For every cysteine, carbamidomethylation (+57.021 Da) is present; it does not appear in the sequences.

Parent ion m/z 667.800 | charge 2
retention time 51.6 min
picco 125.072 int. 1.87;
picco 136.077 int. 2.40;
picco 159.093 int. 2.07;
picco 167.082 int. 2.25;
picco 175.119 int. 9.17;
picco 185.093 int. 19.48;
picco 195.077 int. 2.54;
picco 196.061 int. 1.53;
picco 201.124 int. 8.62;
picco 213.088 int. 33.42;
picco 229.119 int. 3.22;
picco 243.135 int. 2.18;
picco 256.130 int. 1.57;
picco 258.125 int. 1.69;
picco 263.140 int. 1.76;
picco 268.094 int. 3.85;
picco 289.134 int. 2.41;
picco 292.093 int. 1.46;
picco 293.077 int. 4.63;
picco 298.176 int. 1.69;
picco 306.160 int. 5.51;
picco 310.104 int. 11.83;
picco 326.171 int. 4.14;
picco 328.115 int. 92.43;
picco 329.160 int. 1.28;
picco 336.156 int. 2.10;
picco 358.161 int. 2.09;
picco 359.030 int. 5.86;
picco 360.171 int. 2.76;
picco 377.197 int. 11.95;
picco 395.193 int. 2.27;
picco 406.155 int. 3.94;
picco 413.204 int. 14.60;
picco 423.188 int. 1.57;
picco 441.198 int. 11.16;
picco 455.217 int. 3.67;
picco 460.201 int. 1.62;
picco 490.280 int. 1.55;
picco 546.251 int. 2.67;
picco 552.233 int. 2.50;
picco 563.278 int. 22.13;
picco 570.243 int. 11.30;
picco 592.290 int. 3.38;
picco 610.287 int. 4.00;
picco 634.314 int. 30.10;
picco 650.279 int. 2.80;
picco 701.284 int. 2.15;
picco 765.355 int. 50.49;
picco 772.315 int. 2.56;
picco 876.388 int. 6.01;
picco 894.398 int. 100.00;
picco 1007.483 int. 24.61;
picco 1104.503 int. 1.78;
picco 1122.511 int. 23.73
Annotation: 894.40: y7, 328.12: b3, 765.36: y6, 213.09: b2, 634.31: y5, 1007.48: y8, 1122.51: y9, 563.28: y4, 185.09: a2, 413.20: a4, 377.20: y3, 310.10: b3-H2O, 570.24: b5, 441.20: b4, 175.12: y1, 201.12: internal-DI-CO, 876.39: y7-H2O, 306.16: y2, 326.17: internal-PDI, 610.29: y10(2+), 455.22: internal-PDIE, 229.12: internal-DI, 360.17: y3-NH3, 546.25: y4-NH3, 772.32: b7, 195.08: b2-H2O, 552.23: b5-H2O, 289.13: y2-NH3, 243.14: internal-IE, 701.28: b6, 358.16: internal-DIE, 159.09: W immonium, 1104.50: y9-H2O, 258.13: internal-AW, 460.20: internal-MAWA, 423.19: b4-H2O, 329.16: internal-AWA
Top candidate: DPDIEMAWAMR (prob. 99%)
Mods: none | Monoisotopic mass: 1333.5795 Da | Species: Homo sapiens | Precursor neutral mass: 1333.585 Da

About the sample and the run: This one is from Homo sapiens. The peptide ions were fragmented by HCD.